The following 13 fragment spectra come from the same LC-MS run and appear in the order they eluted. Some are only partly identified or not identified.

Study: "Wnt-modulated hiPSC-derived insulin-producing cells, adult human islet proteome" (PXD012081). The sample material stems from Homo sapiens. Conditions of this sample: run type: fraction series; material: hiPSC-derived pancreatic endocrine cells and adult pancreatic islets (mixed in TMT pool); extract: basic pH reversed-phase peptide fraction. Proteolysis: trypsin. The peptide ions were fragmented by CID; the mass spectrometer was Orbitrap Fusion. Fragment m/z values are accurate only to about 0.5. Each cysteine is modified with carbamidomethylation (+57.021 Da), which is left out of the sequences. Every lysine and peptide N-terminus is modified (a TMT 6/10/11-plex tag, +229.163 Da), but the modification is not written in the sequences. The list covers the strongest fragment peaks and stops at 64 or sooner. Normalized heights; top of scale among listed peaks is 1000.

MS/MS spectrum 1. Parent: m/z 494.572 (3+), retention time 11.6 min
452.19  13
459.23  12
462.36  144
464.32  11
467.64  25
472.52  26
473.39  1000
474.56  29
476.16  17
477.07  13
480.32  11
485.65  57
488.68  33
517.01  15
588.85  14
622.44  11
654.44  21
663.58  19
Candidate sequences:
  QREMEEQM[Oxidation]R - 0.55
  QREM[Oxidation]EEQMR - 0.35
Same sequence; the site is what is uncertain.
Interpreted peaks for the first candidate: 488.68 [parent-H2O^3], 654.44 [b8^2]

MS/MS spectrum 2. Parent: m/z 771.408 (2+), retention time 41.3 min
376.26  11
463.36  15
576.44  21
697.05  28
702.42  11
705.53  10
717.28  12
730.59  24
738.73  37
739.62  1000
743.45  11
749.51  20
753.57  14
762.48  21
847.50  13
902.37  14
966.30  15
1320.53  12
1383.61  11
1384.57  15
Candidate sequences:
  GCM[Oxidation]TAAEISK - 0.90
Interpreted peaks: 376.26 [y1], 463.36 [y2], 576.44 [y3], 705.53 [y4], 762.48 [parent-H2O^2]

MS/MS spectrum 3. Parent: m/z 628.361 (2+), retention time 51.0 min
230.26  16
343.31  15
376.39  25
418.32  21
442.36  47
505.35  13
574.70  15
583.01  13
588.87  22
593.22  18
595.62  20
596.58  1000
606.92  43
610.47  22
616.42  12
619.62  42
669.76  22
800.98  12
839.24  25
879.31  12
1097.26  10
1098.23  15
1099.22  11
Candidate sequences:
  M[Oxidation]ASMTIK - 0.80
  MASM[Oxidation]TIK - 0.05
Same sequence; the site is what is uncertain.
Interpreted peaks for the first candidate: 376.39 [y1], 619.62 [parent-H2O^2]

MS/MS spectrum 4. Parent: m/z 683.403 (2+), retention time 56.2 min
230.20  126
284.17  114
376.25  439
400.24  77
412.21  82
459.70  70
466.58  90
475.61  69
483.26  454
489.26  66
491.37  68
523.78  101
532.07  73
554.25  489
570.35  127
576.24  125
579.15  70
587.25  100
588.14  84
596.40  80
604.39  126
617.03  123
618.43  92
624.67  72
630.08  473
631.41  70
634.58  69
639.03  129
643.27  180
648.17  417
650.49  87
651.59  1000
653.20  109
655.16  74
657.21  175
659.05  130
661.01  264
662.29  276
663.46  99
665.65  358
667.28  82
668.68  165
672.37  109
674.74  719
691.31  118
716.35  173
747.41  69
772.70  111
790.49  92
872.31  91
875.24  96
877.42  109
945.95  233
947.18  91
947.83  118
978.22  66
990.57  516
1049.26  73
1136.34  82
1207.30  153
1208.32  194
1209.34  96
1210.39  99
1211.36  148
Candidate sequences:
  SATSVSLDK - 0.99
Interpreted peaks: 376.25 [y1], 489.26 [b3], 491.37 [y2], 576.24 [b4], 587.25 [y3-NH3], 604.39 [y3], 674.74 [parent-H2O^2], 691.31 [y4], 790.49 [y5], 877.42 [y6], 990.57 [b8]

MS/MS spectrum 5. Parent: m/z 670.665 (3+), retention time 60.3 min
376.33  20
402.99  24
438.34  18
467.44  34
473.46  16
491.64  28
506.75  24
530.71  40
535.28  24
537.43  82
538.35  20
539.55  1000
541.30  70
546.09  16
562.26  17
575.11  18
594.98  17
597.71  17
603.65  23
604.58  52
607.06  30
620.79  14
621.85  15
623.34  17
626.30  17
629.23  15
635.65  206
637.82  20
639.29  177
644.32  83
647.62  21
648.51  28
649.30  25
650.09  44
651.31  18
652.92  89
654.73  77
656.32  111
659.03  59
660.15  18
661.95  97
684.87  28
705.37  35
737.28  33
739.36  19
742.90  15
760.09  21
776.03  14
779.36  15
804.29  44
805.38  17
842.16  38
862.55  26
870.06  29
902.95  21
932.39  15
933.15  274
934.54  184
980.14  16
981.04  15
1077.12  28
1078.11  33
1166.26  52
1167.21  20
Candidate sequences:
  VSCEVEPPGSSDPPAPR - 0.90
Interpreted peaks: 537.43 [y5], 538.35 [y5+i], 539.55 [y11^2], 644.32 [y13-H2O^2], 705.37 [b4], 737.28 [b12^2], 804.29 [b5], 805.38 [b5+i], 870.06 [b15^2], 933.15 [b6]

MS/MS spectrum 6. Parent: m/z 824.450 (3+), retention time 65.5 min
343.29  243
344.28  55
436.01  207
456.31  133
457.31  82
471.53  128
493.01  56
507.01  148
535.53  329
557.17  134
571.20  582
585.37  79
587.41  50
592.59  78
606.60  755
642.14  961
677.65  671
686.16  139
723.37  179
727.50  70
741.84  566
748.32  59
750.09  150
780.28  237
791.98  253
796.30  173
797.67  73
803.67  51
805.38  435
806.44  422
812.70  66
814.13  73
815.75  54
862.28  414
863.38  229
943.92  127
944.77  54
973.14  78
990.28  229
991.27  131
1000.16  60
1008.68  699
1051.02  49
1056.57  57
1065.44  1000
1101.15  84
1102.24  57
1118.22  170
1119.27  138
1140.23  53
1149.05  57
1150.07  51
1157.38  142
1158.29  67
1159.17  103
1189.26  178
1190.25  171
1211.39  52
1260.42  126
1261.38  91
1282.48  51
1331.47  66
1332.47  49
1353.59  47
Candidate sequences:
  KGPEAAGAAAAQQGGYEIPAR - 0.99
Interpreted peaks: 343.29 [y3], 436.01 [b4^2], 456.31 [y4], 471.53 [b5^2], 507.01 [b6^2], 535.53 [b7^2], 571.20 [b8^2], 585.37 [y5], 587.41 [b1], 606.60 [b9^2], 642.14 [b10^2], 677.65 [b11^2], 723.37 [b3-H2O], 741.84 [b12^2], 748.32 [y6], 796.30 [b13-H2O^2], 805.38 [y7 or b13^2], 862.28 [y8], 863.38 [y8+i], 943.92 [b16^2], 990.28 [y9], 991.27 [y9+i], 1008.68 [b17^2], 1065.44 [b18^2], 1118.22 [y10], 1119.27 [y10+i], 1149.05 [b20^2], 1189.26 [y11], 1211.39 [b9], 1260.42 [y12], 1261.38 [y12+i], 1282.48 [b10], 1331.47 [y13], 1332.47 [y13+i], 1353.59 [b11]

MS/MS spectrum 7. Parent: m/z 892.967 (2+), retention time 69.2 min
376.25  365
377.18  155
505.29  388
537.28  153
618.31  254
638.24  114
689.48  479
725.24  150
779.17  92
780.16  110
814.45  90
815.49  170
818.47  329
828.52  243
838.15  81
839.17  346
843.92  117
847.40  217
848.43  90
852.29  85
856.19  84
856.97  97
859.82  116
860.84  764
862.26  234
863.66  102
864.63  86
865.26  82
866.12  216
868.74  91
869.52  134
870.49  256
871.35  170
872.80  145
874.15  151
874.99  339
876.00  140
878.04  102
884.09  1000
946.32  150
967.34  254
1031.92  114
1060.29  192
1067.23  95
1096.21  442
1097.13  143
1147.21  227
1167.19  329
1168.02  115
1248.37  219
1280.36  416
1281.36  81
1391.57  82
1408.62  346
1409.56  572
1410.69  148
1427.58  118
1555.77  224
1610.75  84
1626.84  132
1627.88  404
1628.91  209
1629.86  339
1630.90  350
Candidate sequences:
  FCTSNQEAIEK - 0.99
Interpreted peaks: 376.25 [y1], 505.29 [y2], 537.28 [b2], 618.31 [y3], 638.24 [b3], 689.48 [y4], 725.24 [b4], 818.47 [y5], 839.17 [b5], 884.09 [parent-H2O^2], 946.32 [y6], 967.34 [b6], 1060.29 [y7], 1096.21 [b7], 1097.13 [b7+i], 1167.19 [b8], 1168.02 [b8+i], 1248.37 [y9], 1280.36 [b9], 1281.36 [b9+i], 1391.57 [b10-H2O or y10-NH3], 1408.62 [y10], 1409.56 [b10], 1410.69 [b10+i]

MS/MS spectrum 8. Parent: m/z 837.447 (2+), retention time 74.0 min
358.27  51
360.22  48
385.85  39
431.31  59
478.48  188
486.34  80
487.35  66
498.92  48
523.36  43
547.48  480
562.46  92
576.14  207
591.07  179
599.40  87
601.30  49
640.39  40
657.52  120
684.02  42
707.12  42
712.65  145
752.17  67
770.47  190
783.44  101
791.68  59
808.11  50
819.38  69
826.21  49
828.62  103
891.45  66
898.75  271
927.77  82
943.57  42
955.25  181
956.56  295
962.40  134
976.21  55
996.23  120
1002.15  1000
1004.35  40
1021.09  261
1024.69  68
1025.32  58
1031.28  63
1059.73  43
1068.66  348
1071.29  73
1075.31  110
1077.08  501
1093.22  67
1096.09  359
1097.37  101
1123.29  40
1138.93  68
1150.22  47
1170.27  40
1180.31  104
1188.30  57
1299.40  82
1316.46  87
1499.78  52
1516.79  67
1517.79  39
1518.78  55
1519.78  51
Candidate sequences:
  QQLLACAGVEAER - 0.90
Interpreted peaks: 486.34 [b2], 599.40 [b3], 712.65 [b4], 783.44 [b5], 828.62 [parent-H2O^2], 891.45 [y8], 943.57 [b6], 962.40 [y9], 1075.31 [y10], 1299.40 [b10 or y12-NH3], 1316.46 [y12], 1499.78 [b12]

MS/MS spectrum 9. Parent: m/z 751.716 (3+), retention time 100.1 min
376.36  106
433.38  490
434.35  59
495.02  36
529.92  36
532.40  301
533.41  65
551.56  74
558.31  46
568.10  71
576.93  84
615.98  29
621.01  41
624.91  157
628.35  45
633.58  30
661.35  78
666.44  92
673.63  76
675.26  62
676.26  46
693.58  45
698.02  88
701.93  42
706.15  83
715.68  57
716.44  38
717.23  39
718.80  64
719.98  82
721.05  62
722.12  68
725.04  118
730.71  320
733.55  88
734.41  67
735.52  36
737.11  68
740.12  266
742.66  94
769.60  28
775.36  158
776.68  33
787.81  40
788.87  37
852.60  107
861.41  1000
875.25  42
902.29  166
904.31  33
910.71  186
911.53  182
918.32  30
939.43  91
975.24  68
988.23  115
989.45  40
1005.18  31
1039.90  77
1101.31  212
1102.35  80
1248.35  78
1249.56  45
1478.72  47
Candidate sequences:
  VNDSDDLIM[Oxidation]TENEVGK - 0.99
Interpreted peaks: 376.36 [y1], 433.38 [y2], 434.35 [y2+i], 532.40 [y3], 533.41 [y3+i], 558.31 [b3], 576.93 [y8^2], 624.91 [b9^2], 633.58 [y9^2], 661.35 [y4], 666.44 [b10-H2O^2], 675.26 [b10^2], 730.71 [b11-H2O^2], 740.12 [b11^2], 775.36 [y5], 787.81 [b12-H2O^2], 852.60 [b13-H2O^2], 861.41 [b13^2], 875.25 [b6], 902.29 [b14-H2O^2 or b14-NH3^2], 904.31 [y6], 910.71 [b14^2], 939.43 [b15^2], 988.23 [b7], 1101.31 [b8], 1102.35 [b8+i], 1478.72 [b11]

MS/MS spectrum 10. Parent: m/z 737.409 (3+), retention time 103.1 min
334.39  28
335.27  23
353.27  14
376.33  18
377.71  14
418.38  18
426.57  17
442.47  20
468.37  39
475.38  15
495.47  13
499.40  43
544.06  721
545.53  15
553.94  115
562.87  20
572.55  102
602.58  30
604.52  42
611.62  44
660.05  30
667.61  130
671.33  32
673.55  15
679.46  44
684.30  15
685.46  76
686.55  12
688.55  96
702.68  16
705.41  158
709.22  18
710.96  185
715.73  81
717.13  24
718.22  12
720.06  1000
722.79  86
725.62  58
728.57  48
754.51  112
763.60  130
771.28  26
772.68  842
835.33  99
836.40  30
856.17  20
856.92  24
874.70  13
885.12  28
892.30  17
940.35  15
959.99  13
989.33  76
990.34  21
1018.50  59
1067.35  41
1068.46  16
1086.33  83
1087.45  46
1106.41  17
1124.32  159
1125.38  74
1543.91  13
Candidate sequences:
  TSGPLSPPTGPPGPAPAGPAVR - 0.99
Interpreted peaks: 334.39 [y7^2], 442.47 [y4], 499.40 [y5], 544.06 [y12^2], 572.55 [y13^2], 611.62 [b11^2], 660.05 [b12^2], 671.33 [y15^2], 679.46 [b13-H2O^2], 685.46 [b5], 686.55 [b5+i], 688.55 [b13^2], 710.96 [y16-H2O^2], 720.06 [y16^2], 754.51 [y17-H2O^2 or b6-H2O], 763.60 [y17^2 or b15-H2O^2], 772.68 [b15^2], 835.33 [y9], 836.40 [y9+i], 885.12 [b18^2], 989.33 [y11], 990.34 [y11+i], 1018.50 [b21^2], 1067.35 [b9], 1068.46 [b9+i], 1086.33 [y12], 1087.45 [y12+i], 1124.32 [b10], 1125.38 [b10+i]

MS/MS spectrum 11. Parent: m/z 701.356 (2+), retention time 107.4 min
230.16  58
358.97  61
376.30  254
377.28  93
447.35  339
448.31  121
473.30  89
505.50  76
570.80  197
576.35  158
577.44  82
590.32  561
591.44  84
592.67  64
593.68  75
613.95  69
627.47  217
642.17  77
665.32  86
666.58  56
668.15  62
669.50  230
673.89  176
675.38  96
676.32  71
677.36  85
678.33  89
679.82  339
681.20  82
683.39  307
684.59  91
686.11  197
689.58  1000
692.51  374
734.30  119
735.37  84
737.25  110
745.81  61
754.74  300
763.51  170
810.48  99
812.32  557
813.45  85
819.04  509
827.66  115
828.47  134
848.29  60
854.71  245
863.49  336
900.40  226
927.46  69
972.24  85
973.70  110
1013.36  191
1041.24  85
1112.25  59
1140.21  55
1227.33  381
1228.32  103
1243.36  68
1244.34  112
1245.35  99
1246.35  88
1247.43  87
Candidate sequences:
  MNDFYIVDR - 0.99
Interpreted peaks: 447.35 [a2], 590.32 [b3], 591.44 [b3+i], 665.32 [y5], 692.51 [parent-H2O^2], 737.25 [b4], 812.32 [y6], 813.45 [y6+i], 900.40 [b5], 927.46 [y7], 1013.36 [b6], 1041.24 [y8], 1112.25 [b7], 1227.33 [b8], 1228.32 [b8+i]

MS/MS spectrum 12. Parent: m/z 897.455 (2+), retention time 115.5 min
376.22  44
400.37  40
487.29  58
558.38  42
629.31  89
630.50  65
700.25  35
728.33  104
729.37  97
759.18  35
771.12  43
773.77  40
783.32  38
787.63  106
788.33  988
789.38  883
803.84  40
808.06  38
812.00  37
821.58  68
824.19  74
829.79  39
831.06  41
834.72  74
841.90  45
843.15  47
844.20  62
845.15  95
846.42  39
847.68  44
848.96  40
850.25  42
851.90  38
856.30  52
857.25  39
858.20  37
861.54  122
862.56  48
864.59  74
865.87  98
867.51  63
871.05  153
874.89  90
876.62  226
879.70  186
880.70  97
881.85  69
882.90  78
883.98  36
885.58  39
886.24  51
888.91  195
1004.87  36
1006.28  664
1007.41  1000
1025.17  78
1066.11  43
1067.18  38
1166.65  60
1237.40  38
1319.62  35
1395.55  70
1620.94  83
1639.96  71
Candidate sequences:
  GISAAVYDPQSWDR - 0.90
Interpreted peaks: 400.37 [b2], 487.29 [b3], 558.38 [b4], 629.31 [b5], 700.25 [a6], 728.33 [b6], 788.33 [y6], 886.24 [y7-NH3], 1006.28 [b8]

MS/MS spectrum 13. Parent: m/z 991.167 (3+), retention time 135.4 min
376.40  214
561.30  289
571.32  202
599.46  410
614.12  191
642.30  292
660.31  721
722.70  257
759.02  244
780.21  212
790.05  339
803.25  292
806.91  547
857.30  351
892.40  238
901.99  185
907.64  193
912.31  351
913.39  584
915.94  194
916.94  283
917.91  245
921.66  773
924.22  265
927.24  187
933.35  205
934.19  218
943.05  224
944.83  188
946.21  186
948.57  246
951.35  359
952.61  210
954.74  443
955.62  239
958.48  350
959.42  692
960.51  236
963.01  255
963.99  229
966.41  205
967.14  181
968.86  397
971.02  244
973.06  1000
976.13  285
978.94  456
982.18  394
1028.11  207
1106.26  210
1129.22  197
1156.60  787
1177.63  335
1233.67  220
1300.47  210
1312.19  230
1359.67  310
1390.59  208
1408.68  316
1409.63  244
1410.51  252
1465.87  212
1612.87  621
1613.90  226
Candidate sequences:
  TETVPPFQETPAGSSCHLNNLLSSR - 0.90
Interpreted peaks: 561.30 [b3], 642.30 [b4-H2O], 660.31 [b4], 722.70 [y13^2], 806.91 [y15^2], 857.30 [y16^2], 921.66 [y17^2], 1156.60 [y21^2], 1300.47 [y11], 1312.19 [b22^2 or y24-H2O^2], 1359.67 [b10], 1612.87 [y15], 1613.90 [y15+i]